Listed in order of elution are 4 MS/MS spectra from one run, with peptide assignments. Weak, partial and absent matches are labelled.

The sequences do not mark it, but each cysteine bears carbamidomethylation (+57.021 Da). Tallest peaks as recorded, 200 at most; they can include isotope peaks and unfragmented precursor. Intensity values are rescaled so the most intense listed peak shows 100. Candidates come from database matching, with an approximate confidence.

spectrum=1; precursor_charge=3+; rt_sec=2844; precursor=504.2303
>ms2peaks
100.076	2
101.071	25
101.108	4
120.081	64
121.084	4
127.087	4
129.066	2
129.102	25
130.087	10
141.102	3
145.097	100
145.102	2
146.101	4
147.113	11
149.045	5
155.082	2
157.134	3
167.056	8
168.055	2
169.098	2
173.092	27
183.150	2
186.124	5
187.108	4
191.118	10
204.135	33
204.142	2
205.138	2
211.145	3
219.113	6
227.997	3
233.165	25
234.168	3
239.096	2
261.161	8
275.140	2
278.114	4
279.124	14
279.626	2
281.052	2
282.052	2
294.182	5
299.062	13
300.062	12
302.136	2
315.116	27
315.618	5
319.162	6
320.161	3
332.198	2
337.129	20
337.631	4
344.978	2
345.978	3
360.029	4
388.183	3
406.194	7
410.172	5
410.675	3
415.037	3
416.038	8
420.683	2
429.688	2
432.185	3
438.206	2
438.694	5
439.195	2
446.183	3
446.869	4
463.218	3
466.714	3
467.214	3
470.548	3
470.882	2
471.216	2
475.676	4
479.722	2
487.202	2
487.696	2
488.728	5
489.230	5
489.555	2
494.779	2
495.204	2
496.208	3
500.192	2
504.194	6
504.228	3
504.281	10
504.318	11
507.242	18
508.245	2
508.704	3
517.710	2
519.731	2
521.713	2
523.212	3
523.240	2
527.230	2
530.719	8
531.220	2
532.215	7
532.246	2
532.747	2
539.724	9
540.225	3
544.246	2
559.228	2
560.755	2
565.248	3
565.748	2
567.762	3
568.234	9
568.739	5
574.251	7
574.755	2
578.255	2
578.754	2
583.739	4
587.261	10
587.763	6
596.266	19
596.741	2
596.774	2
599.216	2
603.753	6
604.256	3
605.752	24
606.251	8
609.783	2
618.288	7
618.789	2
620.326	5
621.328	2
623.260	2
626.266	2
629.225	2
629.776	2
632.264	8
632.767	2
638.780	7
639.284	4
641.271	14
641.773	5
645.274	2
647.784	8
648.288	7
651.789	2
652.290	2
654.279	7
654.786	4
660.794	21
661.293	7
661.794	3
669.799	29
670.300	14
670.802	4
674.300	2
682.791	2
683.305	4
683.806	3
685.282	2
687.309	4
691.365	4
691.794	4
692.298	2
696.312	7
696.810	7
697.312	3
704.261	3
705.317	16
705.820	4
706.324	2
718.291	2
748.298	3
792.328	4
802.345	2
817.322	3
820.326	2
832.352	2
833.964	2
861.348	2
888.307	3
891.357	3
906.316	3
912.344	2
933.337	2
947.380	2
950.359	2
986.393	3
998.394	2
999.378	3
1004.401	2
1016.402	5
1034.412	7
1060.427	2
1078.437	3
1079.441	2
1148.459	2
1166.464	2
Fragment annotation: 147.11 y1 | 204.14 y2 | 319.16 y3 | 406.19 y4 | 507.24 y5 | 620.33 y6 | 691.37 y7 | 496.21 y9++ | 1078.44 y10 | 539.72 y10++ | 596.27 y11++ | 669.80 y12++ | 446.87 y12+++ | 705.32 y13++ | 470.55 y13+++ | 173.09 b2 | 820.33 b7 | 891.36 b8 | 129.10 y1-H2O | 130.09 y1-NH3 | 186.12 y2-H2O | 187.11 y2-NH3 | 302.14 y3-NH3 | 388.18 y4-H2O | 487.20 y9-H2O++ | 487.70 y9-NH3++ | 1060.43 y10-H2O | 530.72 y10-H2O++ | 587.26 y11-H2O++ | 660.79 y12-H2O++ | 696.31 y13-H2O++ | 155.08 b2-H2O | 145.10 a2 | 792.33 a7 | 504.23 parent+++ | 191.12 internal AF-CO | 219.11 internal AF | 233.17 internal FI-CO | 261.16 internal FI | 332.20 internal AFI | 101.11 K immonium | 120.08 F immonium | 121.08 F immonium isotope | 146.10 a2 isotope | 205.14 y2 isotope | 234.17 internal FI-CO isotope | 320.16 y3 isotope | 470.88 y13+++ isotope | 471.22 y13+++ 2nd isotope | 508.25 y5 isotope | 531.22 y10-H2O++ isotope | 540.23 y10++ isotope | 587.76 y11-H2O++ isotope | 621.33 y6 isotope | 661.29 y12-H2O++ isotope | 661.79 y12-H2O++ 2nd isotope | 670.30 y12++ isotope | 670.80 y12++ 2nd isotope | 696.81 y13-H2O++ isotope | 697.31 y13-H2O++ 2nd isotope | 705.82 y13++ isotope | 706.32 y13++ 2nd isotope | 1079.44 y10 isotope
ID: TAFISDFAITSDGK with a calcium ion in place of two protons (+37.947 Da); the site is not settled
Estimated probability: 90%
Competing matches: -
Organism: Mus musculus | Precursor neutral mass: 1509.669 Da

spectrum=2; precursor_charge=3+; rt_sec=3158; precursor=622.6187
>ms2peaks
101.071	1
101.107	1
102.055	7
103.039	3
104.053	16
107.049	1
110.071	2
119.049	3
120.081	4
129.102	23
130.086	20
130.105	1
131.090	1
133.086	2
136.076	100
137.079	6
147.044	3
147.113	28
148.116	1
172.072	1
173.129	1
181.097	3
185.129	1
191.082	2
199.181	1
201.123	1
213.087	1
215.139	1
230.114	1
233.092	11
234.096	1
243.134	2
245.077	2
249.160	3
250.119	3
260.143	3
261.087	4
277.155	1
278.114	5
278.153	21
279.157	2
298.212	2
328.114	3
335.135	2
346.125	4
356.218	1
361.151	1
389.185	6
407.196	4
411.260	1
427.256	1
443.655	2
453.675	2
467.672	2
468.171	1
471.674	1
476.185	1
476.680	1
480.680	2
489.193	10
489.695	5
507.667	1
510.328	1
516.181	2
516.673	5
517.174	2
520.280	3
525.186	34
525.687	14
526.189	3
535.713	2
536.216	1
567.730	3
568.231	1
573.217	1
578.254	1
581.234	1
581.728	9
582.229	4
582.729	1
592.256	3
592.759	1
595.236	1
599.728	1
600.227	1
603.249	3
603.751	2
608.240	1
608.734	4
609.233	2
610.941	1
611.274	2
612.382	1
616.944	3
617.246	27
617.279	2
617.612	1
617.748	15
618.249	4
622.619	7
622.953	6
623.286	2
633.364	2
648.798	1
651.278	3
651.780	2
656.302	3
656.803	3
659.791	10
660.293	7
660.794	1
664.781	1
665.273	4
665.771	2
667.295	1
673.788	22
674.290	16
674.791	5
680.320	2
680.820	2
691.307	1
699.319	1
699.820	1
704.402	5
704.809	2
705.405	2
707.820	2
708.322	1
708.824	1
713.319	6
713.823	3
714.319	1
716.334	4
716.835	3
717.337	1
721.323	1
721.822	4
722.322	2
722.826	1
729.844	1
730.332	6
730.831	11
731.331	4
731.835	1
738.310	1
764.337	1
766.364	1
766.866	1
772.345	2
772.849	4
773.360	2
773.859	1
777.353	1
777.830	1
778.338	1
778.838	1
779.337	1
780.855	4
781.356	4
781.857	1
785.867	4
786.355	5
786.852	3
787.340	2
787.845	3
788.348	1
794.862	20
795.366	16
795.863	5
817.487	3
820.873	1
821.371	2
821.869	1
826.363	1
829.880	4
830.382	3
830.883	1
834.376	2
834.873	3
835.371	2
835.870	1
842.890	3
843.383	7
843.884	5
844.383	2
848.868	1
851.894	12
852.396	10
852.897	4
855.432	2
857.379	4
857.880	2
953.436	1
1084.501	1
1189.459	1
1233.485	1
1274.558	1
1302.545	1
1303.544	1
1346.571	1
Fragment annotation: 147.11 y1 | 278.15 y2 | 407.20 y3 | 520.28 y4 | 633.36 y5 | 704.40 y6 | 817.49 y7 | 1084.50 y9 | 680.32 y11++ | 766.36 y13++ | 851.89 y15++ | 278.11 b2 | 335.14 b3 | 1233.49 b11 | 1346.57 b12 | 129.10 y1-H2O | 130.09 y1-NH3 | 260.14 y2-H2O | 389.19 y3-H2O | 953.44 y8-NH3 | 785.87 y14-H2O++ | 786.36 y14-NH3++ | 842.89 y15-H2O++ | 843.38 y15-NH3++ | 261.09 b2-NH3 | 764.34 b7-H2O | 250.12 a2 | 616.94 parent-NH3+++ | 622.62 parent+++ | 172.07 internal NG | 185.13 internal IA | 215.14 internal IE-CO | 230.11 internal GAT | 243.13 internal IE | 298.21 internal IAL | 356.22 internal LIE | 427.26 internal ALIE | 101.07 Q immonium | 101.11 K immonium | 102.06 E immonium | 104.05 M immonium | 120.08 F immonium | 136.08 Y immonium | 130.11 y1-H2O isotope | 131.09 y1-NH3 isotope | 137.08 Y immonium isotope | 148.12 y1 isotope | 279.16 y2 isotope | 617.28 parent-NH3+++ isotope | 617.61 parent-NH3+++ 2nd isotope | 622.95 parent+++ isotope | 623.29 parent+++ 2nd isotope | 680.82 y11++ isotope | 705.41 y6 isotope | 766.87 y13++ isotope | 786.85 y14-NH3++ isotope | 843.88 y15-NH3++ isotope | 844.38 y15-NH3++ 2nd isotope | 852.40 y15++ isotope | 852.90 y15++ 2nd isotope
ID: YNGATFQNDIALIEMK + a calcium ion in place of two protons (+37.947 Da) (site open)
Estimated probability: 90%
Competing matches: -
Organism: Mus musculus | Precursor neutral mass: 1864.834 Da

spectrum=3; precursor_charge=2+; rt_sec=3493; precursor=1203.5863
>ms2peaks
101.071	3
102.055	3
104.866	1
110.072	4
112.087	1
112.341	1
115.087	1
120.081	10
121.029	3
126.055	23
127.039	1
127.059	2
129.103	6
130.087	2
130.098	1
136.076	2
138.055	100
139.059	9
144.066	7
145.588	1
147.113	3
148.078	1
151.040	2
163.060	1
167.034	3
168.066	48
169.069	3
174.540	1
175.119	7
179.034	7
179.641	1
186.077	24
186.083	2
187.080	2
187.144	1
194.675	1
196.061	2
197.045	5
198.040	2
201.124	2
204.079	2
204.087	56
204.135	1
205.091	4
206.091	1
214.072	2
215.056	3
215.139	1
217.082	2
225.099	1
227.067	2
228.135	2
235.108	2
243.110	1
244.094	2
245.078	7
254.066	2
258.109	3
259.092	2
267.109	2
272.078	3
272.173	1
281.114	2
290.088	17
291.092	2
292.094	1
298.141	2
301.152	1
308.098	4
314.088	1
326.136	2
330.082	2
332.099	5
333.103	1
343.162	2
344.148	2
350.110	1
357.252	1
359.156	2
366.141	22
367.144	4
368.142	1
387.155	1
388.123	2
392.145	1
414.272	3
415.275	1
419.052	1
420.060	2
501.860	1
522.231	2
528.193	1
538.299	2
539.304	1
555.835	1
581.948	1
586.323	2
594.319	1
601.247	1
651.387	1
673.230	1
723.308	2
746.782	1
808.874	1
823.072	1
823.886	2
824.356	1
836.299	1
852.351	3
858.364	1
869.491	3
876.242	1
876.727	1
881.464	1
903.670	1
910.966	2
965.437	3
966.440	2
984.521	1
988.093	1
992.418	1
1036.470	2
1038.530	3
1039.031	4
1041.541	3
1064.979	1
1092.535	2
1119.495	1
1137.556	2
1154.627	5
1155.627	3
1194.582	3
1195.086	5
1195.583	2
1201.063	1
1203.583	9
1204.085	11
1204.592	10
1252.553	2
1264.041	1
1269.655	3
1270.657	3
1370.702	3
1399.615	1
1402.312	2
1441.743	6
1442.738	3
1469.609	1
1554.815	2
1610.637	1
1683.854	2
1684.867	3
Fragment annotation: 175.12 y1 | 538.30 y4 | 651.39 y5 | 869.49 y7 | 984.52 y8 | 1041.54 y9 | 1154.63 y10 | 1269.66 y11 | 1370.70 y12 | 1441.74 y13 | 1554.82 y14 | 1683.85 y15 | 910.97 y16++ | 1038.53 y19++ | 244.09 b2 | 723.31 b7 | 852.35 b8 | 965.44 b9 | 1036.47 b10 | 1252.55 b12 | 1137.56 y21-NH3++ | 227.07 b2-NH3 | 824.36 a8 | 1194.58 parent-H2O++ | 1203.58 parent++ | 101.07 Q immonium | 102.06 E immonium | 110.07 H immonium | 112.09 R-NH3 immonium | 120.08 F immonium | 136.08 Y immonium | 539.30 y4 isotope | 966.44 b9 isotope | 1039.03 y19++ isotope | 1155.63 y10 isotope | 1195.09 parent-H2O++ isotope | 1195.58 parent-H2O++ 2nd isotope | 1204.09 parent++ isotope | 1204.59 parent++ 2nd isotope | 1270.66 y11 isotope | 1442.74 y13 isotope
ID: DQSPASHEIATN(+0.98)LGDFAISLYR
Estimated probability: 99%
Competing matches: -
Modified residues: deamidation on N12 | Calculated monoisotopic mass: 2405.1499 Da | Precursor mass error: +3.4 ppm | Explained intensity: 22% | Precursor neutral mass: 2405.158 Da | Order not shown by the fragments: D1-Q2, P4-S6, F16-A17, S19-Y21

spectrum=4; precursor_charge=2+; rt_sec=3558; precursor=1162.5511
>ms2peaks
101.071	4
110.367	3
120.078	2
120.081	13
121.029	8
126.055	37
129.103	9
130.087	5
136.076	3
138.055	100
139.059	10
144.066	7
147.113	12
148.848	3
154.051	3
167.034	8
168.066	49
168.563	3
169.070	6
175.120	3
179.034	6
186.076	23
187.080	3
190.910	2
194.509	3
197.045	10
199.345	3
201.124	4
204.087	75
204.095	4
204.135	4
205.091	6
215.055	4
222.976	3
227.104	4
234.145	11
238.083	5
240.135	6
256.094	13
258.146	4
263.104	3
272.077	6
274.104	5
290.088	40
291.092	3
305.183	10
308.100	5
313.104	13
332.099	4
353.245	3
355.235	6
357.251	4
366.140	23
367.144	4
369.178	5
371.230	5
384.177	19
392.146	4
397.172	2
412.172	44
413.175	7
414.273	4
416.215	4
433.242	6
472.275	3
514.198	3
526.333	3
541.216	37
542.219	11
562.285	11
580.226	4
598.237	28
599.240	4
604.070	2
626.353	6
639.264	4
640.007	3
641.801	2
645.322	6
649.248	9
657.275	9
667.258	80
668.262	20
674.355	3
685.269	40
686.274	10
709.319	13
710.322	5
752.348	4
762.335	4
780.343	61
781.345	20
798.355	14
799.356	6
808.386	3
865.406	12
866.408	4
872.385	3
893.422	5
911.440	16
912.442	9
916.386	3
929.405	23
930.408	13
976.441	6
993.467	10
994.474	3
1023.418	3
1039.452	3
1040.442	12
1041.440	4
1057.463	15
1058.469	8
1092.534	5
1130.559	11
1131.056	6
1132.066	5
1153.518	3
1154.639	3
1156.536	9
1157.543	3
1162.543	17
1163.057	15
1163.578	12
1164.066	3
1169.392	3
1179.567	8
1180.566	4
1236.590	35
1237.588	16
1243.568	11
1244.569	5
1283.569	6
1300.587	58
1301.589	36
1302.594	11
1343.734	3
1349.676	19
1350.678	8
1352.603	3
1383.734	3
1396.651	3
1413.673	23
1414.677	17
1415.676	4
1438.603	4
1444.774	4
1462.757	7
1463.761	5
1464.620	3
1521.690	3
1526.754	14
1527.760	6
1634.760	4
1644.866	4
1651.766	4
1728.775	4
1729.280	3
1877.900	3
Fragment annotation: no assignments
ID: unidentified
Precursor neutral mass: 2323.088 Da

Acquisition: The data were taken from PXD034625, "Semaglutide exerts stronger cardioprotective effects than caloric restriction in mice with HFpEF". Derived from Mus musculus. Conditions of this sample: material: blood plasma. Peptides were generated by digestion with trypsin. Fragmentation: HCD.